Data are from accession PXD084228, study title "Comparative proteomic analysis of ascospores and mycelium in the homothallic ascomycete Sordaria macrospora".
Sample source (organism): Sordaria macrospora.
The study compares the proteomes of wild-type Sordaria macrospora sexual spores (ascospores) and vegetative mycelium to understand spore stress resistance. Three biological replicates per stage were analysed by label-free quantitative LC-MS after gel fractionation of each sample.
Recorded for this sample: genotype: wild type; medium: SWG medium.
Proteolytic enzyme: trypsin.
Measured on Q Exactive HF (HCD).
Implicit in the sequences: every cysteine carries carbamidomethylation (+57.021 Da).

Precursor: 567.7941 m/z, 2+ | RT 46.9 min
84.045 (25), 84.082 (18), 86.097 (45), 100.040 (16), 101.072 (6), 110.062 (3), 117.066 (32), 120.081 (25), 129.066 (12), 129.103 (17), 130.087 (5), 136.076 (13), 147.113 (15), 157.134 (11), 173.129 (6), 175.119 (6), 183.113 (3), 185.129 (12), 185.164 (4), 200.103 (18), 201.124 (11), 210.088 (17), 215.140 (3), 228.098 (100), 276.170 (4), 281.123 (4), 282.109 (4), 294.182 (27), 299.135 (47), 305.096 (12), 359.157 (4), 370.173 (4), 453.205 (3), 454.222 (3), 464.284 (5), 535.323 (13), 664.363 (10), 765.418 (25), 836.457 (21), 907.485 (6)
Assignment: (fo)-AQAATEAGLFK, highly likely
Mods: formylation on the N-terminus
Matched intensity: 81%
Bonds covered: 9 of 10
Organism: Sordaria macrospora
Precursor neutral mass: 1133.574 Da
Order not shown by the fragments: G8-L9
Fragment annotation:
* 84.05 = imm. E-18
* 84.08 = imm. K-17
* 86.10 = imm. L/I
* 100.04 = b1
* 101.07 = imm. Q
* 120.08 = imm. F
* 129.07 = int(AG)
* 129.10 = y1-18
* 130.09 = y1-17
* 147.11 = y1
* 200.10 = a2
* 210.09 = b2-18
* 228.10 = b2
* 276.17 = y2-18
* 281.12 = b3-18
* 282.11 = b3-17
* 294.18 = y2
* 299.14 = b3
* 359.16 = int(TEAG)
* 370.17 = b4
* 453.21 = b5-18
* 464.28 = y4
* 535.32 = y5
* 664.36 = y6
* 765.42 = y7
* 836.46 = y8
* 907.49 = y9